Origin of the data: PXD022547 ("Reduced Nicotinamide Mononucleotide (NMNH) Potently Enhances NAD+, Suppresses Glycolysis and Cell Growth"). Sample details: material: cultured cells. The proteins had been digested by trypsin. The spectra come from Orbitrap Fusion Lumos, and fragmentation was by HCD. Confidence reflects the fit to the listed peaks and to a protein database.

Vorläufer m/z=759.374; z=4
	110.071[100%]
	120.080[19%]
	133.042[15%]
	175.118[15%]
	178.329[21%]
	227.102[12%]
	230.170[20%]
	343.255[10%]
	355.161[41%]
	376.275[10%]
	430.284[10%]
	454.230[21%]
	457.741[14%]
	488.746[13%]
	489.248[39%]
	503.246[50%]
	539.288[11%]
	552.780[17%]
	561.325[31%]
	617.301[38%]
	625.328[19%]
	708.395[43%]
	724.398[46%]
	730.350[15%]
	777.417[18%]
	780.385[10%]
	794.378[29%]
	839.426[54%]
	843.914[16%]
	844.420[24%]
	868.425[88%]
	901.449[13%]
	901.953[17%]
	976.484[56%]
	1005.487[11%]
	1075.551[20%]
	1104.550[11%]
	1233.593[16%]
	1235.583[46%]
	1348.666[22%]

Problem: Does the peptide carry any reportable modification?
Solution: Yes, namely a TMT 6/10/11-plex tag on the N-terminus, carbamidomethylation on C5 and carbamidomethylation on C14.

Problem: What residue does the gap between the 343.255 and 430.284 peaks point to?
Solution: That is a gap of 87.029, so it matches serine (S) (residue mass 87.032).

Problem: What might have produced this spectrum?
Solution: [+229.1629]-ISMFC[+57.0215]HVEPEQVIC[+57.0215]VHDVSSIYR (99%)

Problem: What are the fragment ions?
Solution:
imm. H: 110.071
imm. F: 120.080
imm. C(cam): 133.042
y1: 175.118
internal-EP: 227.102
tag ion: 230.170
b1: 343.255
internal-PEQ: 355.161
b2: 430.284
internal-PEQV: 454.230
y8++: 488.746
b6++: 503.246
b7++: 552.780
b3: 561.325
b8++: 617.301
y5: 625.328
b4: 708.395
y6: 724.398
b10++: 730.350
b11++: 794.378
y7: 839.426
b12++: 843.914
b12++ M+1: 844.420
b5: 868.425
y15++: 901.449
y15++ M+1: 901.953
y8: 976.484
b6: 1005.487
y9: 1075.551
b7: 1104.550
b8: 1233.593
y10: 1235.583
y11: 1348.666

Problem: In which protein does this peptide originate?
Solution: CTP synthase 1 (CTPS1, P17812), residues 230 to 252.

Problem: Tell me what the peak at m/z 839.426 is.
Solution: What appears at m/z 839.426 is y7, namely the last 7 residues (DVSSIYR), charge 1+.

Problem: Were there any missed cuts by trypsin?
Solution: No.

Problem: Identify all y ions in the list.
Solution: y1, y5, y6, y7, y8, y9, y10, y11 and y15.